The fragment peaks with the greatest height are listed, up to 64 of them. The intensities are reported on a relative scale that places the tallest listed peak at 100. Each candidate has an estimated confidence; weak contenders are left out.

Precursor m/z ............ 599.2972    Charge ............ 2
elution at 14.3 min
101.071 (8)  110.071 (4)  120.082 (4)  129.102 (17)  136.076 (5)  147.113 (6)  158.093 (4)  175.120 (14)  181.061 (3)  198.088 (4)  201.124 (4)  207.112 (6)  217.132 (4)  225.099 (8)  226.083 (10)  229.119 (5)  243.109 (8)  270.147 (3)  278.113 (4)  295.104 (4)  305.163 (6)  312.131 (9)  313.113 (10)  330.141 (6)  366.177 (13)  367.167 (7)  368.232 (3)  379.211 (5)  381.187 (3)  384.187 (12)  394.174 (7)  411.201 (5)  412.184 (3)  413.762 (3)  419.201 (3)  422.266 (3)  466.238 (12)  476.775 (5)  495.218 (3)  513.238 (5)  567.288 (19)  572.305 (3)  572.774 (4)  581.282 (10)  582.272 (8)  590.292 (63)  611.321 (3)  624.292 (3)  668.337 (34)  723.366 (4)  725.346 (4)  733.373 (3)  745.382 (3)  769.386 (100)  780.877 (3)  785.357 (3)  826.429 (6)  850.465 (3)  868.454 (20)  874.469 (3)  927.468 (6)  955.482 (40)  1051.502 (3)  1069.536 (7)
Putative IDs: {"QNSVTTTSGFR": 0.99}
Mods: none | Molecular formula: C49H80N16O19 | Theoretical neutral mass: 1196.5786 Da | Explained intensity: 67% | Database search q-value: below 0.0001 | Protein match: GTP cyclohydrolase 1 (folE, F0RCU0) | Species: Cellulophaga lytica
Peak identities:
101.071,a1
120.082,imm(F)
158.093,y1-NH3
175.120,y1
201.124,int. VT
225.099,b2-H2O
226.083,b2-NH3
243.109,b2
305.163,y2-NH3
312.131,b3-H2O
313.113,b3-NH3
330.141,b3
379.211,y3
411.201,b4-H2O
412.184,b4-NH3
466.238,y4
513.238,b5-NH3
567.288,y5
590.292,p-H2O++
668.337,y6
769.386,y7
868.454,y8
955.482,y9
1069.536,y10

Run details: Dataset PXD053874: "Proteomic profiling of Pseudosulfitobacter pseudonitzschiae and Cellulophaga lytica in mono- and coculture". Organisms in this study: Cellulophaga lytica and Pseudosulfitobacter pseudonitzschiae. Sample conditions: material: cells from agar colonies; medium: RMAR agar (1.2% agar). The protease used was trypsin. The peptide ions were fragmented by HCD; the mass spectrometer was Orbitrap Exploris 480.